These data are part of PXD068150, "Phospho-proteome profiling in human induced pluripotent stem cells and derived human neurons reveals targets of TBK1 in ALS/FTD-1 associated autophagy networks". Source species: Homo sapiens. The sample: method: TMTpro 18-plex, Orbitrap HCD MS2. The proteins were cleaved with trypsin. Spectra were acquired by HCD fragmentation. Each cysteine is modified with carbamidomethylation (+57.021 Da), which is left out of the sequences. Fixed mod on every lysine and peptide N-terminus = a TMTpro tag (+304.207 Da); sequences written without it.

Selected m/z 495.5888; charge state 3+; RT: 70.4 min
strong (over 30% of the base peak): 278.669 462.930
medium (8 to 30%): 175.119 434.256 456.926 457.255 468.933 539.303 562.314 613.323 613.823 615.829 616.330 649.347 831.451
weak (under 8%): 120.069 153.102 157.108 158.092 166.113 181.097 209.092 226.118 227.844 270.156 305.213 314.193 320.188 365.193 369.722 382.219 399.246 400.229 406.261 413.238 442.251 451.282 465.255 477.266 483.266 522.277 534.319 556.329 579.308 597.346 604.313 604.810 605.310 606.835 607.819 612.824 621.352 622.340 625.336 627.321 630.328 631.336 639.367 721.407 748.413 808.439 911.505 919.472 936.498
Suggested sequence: EQSVT[Phospho]PQRR
Confidence in the match: 99%
Molecular formula: C52[13C]7H103N18[15N]2O22P
Calculated monoisotopic mass: 1483.7469 Da
Error: -1.6 ppm
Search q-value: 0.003
Protein match: Serine/arginine repetitive matrix protein 2 (SRRM2, Q9UQ35)
Position in protein: 862-870
Protein's organism: Homo sapiens
Termini: one end was not made by the enzyme
Residues whose order the peaks leave open: P6-Q7
Fragment assignments:
- 157.108: y1-H2O
- 158.092: y1-NH3
- 166.113: y2(2+)
- 175.119: y1
- 226.118: internal PQ
- 270.156: y4-NH3(2+)
- 278.669: y4(2+)
- 305.213: tag ion
- 314.193: y2-NH3
- 320.188: y5-H3PO4(2+)
- 369.722: y6-H3PO4(2+)
- 382.219: internal PQR
- 406.261: a1
- 413.238: y7-H3PO4(2+)
- 434.256: b1
- 442.251: y3-NH3
- 462.930: prec-H3PO4(3+)
- 477.266: y8-H3PO4(2+)
- 534.319: a2
- 539.303: y4-NH3
- 556.329: y4
- 562.314: b2
- 606.835: b8-H3PO4(2+)
- 621.352: a3
- 631.336: b3-H2O
- 639.367: y5-H3PO4
- 649.347: b3
- 748.413: b4
- 831.451: b5-H3PO4